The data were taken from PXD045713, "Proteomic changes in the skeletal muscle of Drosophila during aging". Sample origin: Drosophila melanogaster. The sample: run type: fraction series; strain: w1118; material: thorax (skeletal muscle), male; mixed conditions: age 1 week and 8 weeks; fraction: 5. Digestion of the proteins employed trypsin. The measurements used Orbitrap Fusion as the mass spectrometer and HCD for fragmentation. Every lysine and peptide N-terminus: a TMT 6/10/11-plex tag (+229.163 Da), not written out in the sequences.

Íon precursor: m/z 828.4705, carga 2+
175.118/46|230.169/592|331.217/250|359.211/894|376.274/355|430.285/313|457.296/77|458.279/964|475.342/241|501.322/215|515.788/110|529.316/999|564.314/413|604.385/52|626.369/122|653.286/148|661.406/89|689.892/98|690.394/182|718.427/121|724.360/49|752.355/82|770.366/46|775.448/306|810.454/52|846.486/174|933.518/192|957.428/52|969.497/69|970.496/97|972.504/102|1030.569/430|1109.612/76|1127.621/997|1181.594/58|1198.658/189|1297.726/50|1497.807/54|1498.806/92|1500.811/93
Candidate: EVAPPSAGGGEVK
Estimated probability: 99%
Modifications: only the fixed ones
Chemical formula: C67[13C]8H124N16[15N]2O23
Theoretical neutral mass: 1654.9296 Da
Mass error: -1.9 ppm
Share of listed intensity explained: 86%
Backbone bonds with an ion: 12 of 12
Source protein: Inositol 1,4,5-trisphosphate receptor (Itpr, P29993)
Residues: 2603-2615
Protein's organism: Drosophila melanogaster
Neutral mass: 1654.926 Da
Peak labels:
175.118/46 ?|230.169/592 whole tag|331.217/250 a1|359.211/894 b1|376.274/355 y1|430.285/313 a2|457.296/77 ?|458.279/964 b2|475.342/241 y2|501.322/215 a3|515.788/110 y9++|529.316/999 b3|564.314/413 y10++|604.385/52 y3|626.369/122 b4|653.286/148 ?|661.406/89 y4|689.892/98 ?|690.394/182 ?|718.427/121 y5|724.360/49 ?|752.355/82 ?|770.366/46 ?|775.448/306 y6|810.454/52 b6|846.486/174 y7|933.518/192 y8|957.428/52 ?|969.497/69 ?|970.496/97 ?|972.504/102 ?|1030.569/430 y9|1109.612/76 y10-H2O|1127.621/997 y10|1181.594/58 b11|1198.658/189 y11|1297.726/50 y12|1497.807/54 ?|1498.806/92 ?|1500.811/93 ?